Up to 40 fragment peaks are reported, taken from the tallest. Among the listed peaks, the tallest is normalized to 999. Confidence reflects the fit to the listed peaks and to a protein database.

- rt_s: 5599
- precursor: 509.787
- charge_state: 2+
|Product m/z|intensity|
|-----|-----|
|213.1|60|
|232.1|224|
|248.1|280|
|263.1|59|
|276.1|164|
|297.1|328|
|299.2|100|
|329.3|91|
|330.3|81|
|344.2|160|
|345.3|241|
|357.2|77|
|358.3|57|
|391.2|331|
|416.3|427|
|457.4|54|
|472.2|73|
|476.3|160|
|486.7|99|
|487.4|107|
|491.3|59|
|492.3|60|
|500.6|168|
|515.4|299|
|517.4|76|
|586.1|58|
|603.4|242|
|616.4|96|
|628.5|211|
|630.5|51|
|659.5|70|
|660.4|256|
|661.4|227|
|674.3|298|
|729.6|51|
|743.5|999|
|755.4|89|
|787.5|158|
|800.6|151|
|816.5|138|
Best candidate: [+57.0215]-AFDIVAIGR
Probability: 0.70
Observed mass: 1017.559 Da
Ions assigned:
y7+: 743.5
y4+: 416.3
b3+: 391.2
y5+: 515.4
b6+: 674.3
a2+: 248.1
b5+: 603.4
y3+: 345.3
y2+: 232.1
y6+: 628.5
b2+: 276.1
a4+: 476.3
b7+: 787.5
a8+: 816.5

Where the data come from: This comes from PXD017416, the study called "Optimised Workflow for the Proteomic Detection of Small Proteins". The specimen is from Bacillus subtilis subsp. subtilis str. 168. Sample details: strain: 168 trp+; material: cells; extract: trypsin digest; method: LTQ Orbitrap Elite, CID. Protein digestion was performed with trypsin. The peptide ions were fragmented by CID. Fragment m/z values are accurate only to about 0.5.